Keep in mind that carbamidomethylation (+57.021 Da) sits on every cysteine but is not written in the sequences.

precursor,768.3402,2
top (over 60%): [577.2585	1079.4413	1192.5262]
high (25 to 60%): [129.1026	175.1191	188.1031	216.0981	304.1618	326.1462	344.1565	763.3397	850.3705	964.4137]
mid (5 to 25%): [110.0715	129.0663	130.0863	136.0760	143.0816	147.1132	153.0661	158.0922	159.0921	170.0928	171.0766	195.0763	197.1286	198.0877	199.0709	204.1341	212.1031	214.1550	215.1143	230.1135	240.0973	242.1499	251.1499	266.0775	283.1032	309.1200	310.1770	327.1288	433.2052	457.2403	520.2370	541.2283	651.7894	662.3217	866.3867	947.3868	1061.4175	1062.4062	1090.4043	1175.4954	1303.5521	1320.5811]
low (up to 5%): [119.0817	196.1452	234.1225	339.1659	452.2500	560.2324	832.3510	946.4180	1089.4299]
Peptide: NTQIDNSWGSEER (0.75); alternatively NTQIN(deam)NSWGSEER (0.10)
Different peptides fit this precursor.
Neutral mass: 1534.666 Da
Interpreted peaks for the first candidate: y1 175.1191 | y2 304.1618 | y3 433.2052 | y4 520.2370 | y5 577.2585 | y6 763.3397 | y7 850.3705 | y8 964.4137 | y9 1079.4413 | y10 1192.5262 | y11 1320.5811 | b2 216.0981 | b3 344.1565 | b4 457.2403 | y1-NH3 158.0922 | y5-NH3 560.2324 | y8-NH3 947.3868 | y9-NH3 1062.4062 | y10-NH3 1175.4954 | y11-NH3 1303.5521 | y11-H2O^2 651.7894 | b2-H2O 198.0877 | b2-NH3 199.0709 | b3-H2O 326.1462 | b3-NH3 327.1288 | a2 188.1031 | internal TQ-H2O 212.1031 | internal QI-CO 214.1550 | internal TQ 230.1135 | internal QI 242.1499 | imm W 159.0921

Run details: The sample was taken from Homo sapiens. Conditions of this sample: material: colon mucosa biopsy (sigmoid); clinical group: healthy control; method: nanoLC C18, Q Exactive Plus, positive DDA, label-free. Proteolysis was carried out with trypsin. MS/MS fragmentation: HCD.